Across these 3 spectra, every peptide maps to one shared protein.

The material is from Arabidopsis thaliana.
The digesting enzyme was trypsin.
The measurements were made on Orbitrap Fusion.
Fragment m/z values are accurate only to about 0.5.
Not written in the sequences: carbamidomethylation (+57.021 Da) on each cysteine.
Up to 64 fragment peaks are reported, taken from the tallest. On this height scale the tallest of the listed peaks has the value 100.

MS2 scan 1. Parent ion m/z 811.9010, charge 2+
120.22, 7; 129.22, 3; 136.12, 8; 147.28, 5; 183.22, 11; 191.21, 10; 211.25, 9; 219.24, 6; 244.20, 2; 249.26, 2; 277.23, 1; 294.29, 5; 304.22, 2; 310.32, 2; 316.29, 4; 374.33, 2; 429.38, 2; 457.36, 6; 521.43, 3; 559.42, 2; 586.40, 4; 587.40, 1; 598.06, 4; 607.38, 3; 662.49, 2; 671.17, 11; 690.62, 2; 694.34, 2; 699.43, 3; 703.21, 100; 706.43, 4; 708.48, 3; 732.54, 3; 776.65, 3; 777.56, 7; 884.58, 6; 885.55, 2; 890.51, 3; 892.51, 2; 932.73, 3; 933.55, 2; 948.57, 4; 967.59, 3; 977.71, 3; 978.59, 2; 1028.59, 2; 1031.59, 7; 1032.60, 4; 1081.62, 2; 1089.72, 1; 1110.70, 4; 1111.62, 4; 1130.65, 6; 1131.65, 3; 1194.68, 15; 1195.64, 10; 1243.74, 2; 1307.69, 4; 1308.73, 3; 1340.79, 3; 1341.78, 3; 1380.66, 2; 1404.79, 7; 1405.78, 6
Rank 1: AFPLYM(+15.99)NALEYFK 99%
Marked peaks: 120.22 (imm(F)), 129.22 (y1-H2O), 136.12 (imm(Y)), 147.28 (y1), 191.21 (a2), 219.24 (b2), 277.23 (y2-NH3), 294.29 (y2), 316.29 (b3), 429.38 (b4), 457.36 (y3), 586.40 (y4), 587.40 (y4 isotope), 598.06 (y9++), 699.43 (y5), 703.21 (y11++), 776.65 (y12++), 884.58 (y7), 885.55 (y7 isotope), 1031.59 (y8), 1032.60 (y8 isotope), 1194.68 (y9), 1195.64 (y9 isotope), 1307.69 (y10), 1308.73 (y10 isotope), 1404.79 (y11), 1405.78 (y11 isotope)

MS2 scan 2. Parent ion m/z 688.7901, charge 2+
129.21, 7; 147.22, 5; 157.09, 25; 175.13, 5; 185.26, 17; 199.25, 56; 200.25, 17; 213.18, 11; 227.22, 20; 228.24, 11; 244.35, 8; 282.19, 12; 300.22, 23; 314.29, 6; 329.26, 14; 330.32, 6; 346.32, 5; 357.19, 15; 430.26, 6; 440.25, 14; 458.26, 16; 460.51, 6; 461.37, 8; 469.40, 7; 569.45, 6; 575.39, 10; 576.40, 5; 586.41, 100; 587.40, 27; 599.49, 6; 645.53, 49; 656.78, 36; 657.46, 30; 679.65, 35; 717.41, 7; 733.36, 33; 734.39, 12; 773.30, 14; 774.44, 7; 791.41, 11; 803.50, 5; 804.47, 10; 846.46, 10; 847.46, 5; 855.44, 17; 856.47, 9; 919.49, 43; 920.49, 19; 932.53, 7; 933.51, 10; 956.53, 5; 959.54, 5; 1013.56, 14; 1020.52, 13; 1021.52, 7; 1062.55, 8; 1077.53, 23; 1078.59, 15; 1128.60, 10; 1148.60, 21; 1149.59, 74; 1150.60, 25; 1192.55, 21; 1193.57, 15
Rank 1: SPDGTWM(+15.99)PCGPR 99%
Marked peaks: 157.09 (a2 or y1-H2O), 175.13 (y1), 185.26 (b2), 282.19 (b3-H2O), 300.22 (b3), 329.26 (y3), 357.19 (b4), 430.26 (a5), 440.25 (b5-H2O), 458.26 (b5), 460.51 (y7++), 569.45 (y5-NH3), 586.41 (y5), 587.40 (y5 isotope), 645.53 (y11++), 679.65 (p-H2O++), 733.36 (y6), 734.39 (y6 isotope), 773.30 (b7-H2O), 774.44 (b7-H2O isotope), 791.41 (b7), 919.49 (y7), 920.49 (y7 isotope), 1020.52 (y8), 1021.52 (y8 isotope), 1077.53 (y9), 1078.59 (y9 isotope), 1192.55 (y10), 1193.57 (y10 isotope)

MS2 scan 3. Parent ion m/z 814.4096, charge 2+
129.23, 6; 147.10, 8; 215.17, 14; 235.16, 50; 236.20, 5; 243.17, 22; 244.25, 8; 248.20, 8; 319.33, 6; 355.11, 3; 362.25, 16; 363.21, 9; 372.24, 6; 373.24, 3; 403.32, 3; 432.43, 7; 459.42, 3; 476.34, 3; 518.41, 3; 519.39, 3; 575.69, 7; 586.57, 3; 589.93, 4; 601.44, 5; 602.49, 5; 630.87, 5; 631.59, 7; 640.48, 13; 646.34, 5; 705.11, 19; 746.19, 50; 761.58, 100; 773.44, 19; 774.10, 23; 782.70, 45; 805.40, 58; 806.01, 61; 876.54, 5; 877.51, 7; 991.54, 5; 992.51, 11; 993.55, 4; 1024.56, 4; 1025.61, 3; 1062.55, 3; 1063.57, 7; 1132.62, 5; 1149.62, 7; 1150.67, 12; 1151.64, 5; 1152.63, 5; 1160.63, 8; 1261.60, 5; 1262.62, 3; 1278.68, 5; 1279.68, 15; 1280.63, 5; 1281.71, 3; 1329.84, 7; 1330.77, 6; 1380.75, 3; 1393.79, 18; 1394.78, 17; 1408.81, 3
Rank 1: HPGAIQTTM(+15.99)QDLATK 99%
Marked peaks: 129.23 (y1-H2O), 147.10 (y1), 235.16 (b2), 248.20 (y2), 319.33 (y3), 432.43 (y4), 476.34 (b5), 705.11 (b7), 746.19 (y14++), 805.40 (p-H2O++), 1024.56 (y9), 1025.61 (y9 isotope), 1063.57 (b10-H2O), 1380.75 (b13), 1393.79 (y13), 1394.78 (y13 isotope)

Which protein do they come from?
Protein SUPPRESSOR OF K(+) TRANSPORT GROWTH DEFECT 1 (SKD1, Q9ZNT0).

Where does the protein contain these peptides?
AFPLYMNALEYFK (28-40), SPDGTWMPCGPR (363-374), HPGAIQTTMQDLATK (375-389).

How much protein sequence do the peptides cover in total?
They cover 40 of 435 residues (9%).